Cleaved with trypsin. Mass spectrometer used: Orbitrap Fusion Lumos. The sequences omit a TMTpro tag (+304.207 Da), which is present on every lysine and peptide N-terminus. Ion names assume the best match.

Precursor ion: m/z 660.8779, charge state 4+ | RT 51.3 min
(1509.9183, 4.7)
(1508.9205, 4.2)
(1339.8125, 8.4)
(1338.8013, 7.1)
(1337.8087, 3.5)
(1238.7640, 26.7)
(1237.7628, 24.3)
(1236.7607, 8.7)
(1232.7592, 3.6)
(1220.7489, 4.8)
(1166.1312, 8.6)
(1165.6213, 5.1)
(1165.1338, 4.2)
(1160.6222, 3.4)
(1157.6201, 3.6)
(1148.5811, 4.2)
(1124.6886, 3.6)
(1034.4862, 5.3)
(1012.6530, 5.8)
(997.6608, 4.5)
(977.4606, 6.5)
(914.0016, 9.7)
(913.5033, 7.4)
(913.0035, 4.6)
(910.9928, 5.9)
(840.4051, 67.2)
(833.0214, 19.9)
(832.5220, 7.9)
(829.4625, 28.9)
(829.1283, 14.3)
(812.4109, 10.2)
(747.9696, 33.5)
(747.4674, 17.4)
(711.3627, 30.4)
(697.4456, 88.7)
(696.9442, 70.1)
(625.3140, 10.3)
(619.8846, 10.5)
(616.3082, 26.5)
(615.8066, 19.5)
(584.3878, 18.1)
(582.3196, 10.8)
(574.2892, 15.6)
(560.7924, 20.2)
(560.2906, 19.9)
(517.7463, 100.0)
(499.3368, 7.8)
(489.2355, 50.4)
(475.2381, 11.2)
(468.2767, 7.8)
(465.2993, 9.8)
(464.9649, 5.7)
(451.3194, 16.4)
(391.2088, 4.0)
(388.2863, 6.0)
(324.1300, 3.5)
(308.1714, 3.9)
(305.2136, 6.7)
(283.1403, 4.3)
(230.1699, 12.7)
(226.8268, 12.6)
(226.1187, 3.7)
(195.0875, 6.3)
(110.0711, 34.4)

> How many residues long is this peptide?
The peptide has 15 residues.

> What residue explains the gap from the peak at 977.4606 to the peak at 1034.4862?
With a residue mass of 57.0215, glycine (G) matches the gap of 57.0256.

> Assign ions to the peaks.
110.0711,imm H
195.0875,internal HG
226.1187,internal PQ
283.1403,internal PQG
305.2136,intact tag
308.1714,internal HGI
324.1300,internal EHG
451.3194,y1
464.9649,y7^3+
468.2767,b1
489.2355,b5^2+
499.3368,y3^2+
517.7463,b6^2+
574.2892,b7^2+
582.3196,b2
584.3878,y5^2+
615.8066,b8-H2O^2+
616.3082,b8-H2O^2+ isotope
696.9442,y7^2+
697.4456,y7^2+ isotope
711.3627,b3
747.4674,y8^2+
812.4109,a4
832.5220,y10^2+
840.4051,b4
977.4606,b5
997.6608,y3
1034.4862,b6

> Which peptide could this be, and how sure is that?
#1 YNEEHGITPQGLNKK: 99%

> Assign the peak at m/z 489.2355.
m/z 489.2355 represents b5^2+, namely the first 5 residues (YNEEH), charge 2+.